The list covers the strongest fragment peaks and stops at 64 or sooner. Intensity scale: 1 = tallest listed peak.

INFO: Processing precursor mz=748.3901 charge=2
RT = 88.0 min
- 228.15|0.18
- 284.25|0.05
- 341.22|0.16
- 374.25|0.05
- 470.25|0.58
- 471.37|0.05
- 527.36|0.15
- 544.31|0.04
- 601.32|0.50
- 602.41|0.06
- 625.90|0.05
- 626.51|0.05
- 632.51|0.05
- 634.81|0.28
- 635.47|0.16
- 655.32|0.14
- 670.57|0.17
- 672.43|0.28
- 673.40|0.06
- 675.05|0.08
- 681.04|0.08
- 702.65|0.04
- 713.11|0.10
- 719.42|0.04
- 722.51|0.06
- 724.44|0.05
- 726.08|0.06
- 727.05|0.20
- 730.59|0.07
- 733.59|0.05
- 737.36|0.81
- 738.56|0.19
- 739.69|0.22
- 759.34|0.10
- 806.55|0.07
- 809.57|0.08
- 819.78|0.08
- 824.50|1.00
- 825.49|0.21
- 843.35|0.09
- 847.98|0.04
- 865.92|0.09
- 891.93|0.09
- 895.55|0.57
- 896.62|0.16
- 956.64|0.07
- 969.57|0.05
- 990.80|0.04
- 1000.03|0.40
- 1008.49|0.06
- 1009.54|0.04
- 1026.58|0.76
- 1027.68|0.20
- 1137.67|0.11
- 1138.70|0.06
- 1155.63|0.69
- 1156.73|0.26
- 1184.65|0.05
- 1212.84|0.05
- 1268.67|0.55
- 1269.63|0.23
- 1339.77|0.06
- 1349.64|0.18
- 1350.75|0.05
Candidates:
  (cam)-VAIEMASPLGWHK	85%
Modifications: carbamidomethylation on the N-terminus | Chemical formula: C68H106N18O18S | Monoisotopic mass: 1494.7653 Da | From protein: Transketolase (tkt, P66962) | Species: Staphylococcus aureus | Observed mass: 1494.766 Da | Residues the ladder does not order: P8-L9, G10-W11
What each peak is: 228.15 -> b2+; 284.25 -> y2+; 341.22 -> b3+; 470.25 -> y3+ or b4+; 527.36 -> y4+; 601.32 -> b5+; 602.41 -> b5+ isotope; 625.90 -> y11-H2O++; 634.81 -> y11++; 670.57 -> y12++; 672.43 -> b6+; 673.40 -> b6+ isotope; 719.42 -> y6-H2O+; 737.36 -> y6+; 739.69 -> parent-H2O++; 759.34 -> b7+; 806.55 -> y7-H2O+; 824.50 -> y7+; 825.49 -> y7+ isotope; 895.55 -> y8+; 896.62 -> y8+ isotope; 969.57 -> b9+; 1026.58 -> y9+; 1027.68 -> y9+ isotope; 1137.67 -> y10-H2O+; 1138.70 -> y10-H2O+ isotope; 1155.63 -> y10+; 1156.73 -> y10+ isotope; 1184.65 -> a11+; 1268.67 -> y11+; 1269.63 -> y11+ isotope; 1339.77 -> y12+; 1349.64 -> b12+; 1350.75 -> b12+ isotope

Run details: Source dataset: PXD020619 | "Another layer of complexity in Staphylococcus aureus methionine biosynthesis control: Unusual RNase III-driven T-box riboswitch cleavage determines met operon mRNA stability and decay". The sample was obtained from Staphylococcus aureus subsp. aureus str. Newman. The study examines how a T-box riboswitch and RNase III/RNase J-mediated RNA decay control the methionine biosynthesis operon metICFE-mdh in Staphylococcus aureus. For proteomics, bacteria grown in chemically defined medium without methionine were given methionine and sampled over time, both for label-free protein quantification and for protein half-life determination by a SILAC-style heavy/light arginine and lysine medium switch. Sample conditions: strain: Newman; material: cells; medium: chemically defined medium without methionine; treatment: methionine addition after methionine deprivation; dose: 10 mM methionine; time: 240 min after methionine addition; method: Orbitrap Elite, label-free. Proteins were cut into peptides with trypsin. Fragmentation by CID. The fragment scans are low resolution (about ±0.5 m/z).